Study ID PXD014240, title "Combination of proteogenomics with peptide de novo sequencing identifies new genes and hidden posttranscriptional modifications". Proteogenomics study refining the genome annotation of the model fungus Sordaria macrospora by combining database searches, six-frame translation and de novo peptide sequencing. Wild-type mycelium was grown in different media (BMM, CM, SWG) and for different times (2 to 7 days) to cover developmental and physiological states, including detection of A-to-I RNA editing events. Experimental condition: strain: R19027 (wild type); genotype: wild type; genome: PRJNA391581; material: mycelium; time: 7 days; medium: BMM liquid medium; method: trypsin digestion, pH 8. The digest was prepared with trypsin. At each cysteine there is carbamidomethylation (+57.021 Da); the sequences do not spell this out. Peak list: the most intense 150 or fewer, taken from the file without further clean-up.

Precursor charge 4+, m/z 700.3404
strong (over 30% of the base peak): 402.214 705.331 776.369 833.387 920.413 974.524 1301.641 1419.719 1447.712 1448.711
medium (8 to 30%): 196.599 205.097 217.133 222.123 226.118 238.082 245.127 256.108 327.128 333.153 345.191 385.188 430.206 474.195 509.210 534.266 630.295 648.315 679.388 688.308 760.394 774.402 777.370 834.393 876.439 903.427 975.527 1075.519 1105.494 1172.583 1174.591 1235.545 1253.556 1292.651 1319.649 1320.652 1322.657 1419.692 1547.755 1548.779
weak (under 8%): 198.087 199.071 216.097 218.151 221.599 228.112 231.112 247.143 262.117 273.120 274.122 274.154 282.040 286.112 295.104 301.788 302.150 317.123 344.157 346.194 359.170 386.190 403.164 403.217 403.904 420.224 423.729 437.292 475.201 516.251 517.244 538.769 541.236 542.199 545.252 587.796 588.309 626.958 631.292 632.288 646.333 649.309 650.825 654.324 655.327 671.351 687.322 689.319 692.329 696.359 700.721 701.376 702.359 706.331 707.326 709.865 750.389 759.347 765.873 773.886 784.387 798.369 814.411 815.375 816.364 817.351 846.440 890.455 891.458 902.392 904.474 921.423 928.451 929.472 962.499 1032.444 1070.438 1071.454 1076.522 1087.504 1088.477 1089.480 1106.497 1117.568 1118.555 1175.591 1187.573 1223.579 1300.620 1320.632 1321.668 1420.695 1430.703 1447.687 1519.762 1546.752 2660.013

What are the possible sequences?
- AGPFGQLFRPDNFVFGQSGAGNNW[+15.9949]AK 0.90

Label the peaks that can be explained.
y2+ +AK 218.151; y3+ +W[+15.9949] 420.224; y4+ +N 534.266; y5+ +N 648.315; y6+ +G 705.331; y7+ +A 776.369; y8+ +G 833.387; y9+ +S 920.413; y11+ +GQ 1105.494; b3+ +AGP 226.118; b5+ +FG 430.206; b7+ +QL 671.351; b9+ +FR 974.524; b12+ +PDN 1300.620; b12++ 650.825; b13+ +F 1447.712; b14+ +V 1546.752; b14++ 773.886; y3-H2O+ 402.214; y4-NH3+ 517.244; y6-NH3+ 688.308; y7-NH3+ 759.347; y8-NH3+ 816.364; y11-H2O+ 1087.504; y11-NH3+ 1088.477; y12-NH3+ 1235.545; y15-NH3++ 798.369; b6-NH3+ 541.236; b7-NH3+ 654.324; b13-NH3+ 1430.703; a13+ 1419.719; internal QS-H2O 198.087; internal FG 205.097; internal QS 216.097; internal PF-CO 217.133; internal PF 245.127; internal FV 247.143; internal NF 262.117; internal GQS 273.120; internal GNN 286.112; internal GPF 302.150; internal NW[+15.9949] 317.123; internal PDN 327.128; internal FGQ 333.153; internal QSGA 344.157; internal GPFG 359.170; internal PDNF 474.195; internal GQS 13C 274.122; y3-H2O+ 13C 403.217; internal PDNF 13C 475.201; b7-NH3+ 13C 655.327; y6+ 13C 706.331; y7+ 13C 777.370; y8+ 13C 834.393; y9+ 13C 921.423; b9+ 13C 975.527; y11-NH3+ 13C 1089.480; y11+ 13C 1106.497; b13+ 13C 1448.711; b14+ 13C 1547.755

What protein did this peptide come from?
Tubulin beta chain (SMACR_00640, A0A8S8ZB69), residues 32 to 57.

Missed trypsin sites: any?
The peptide contains none.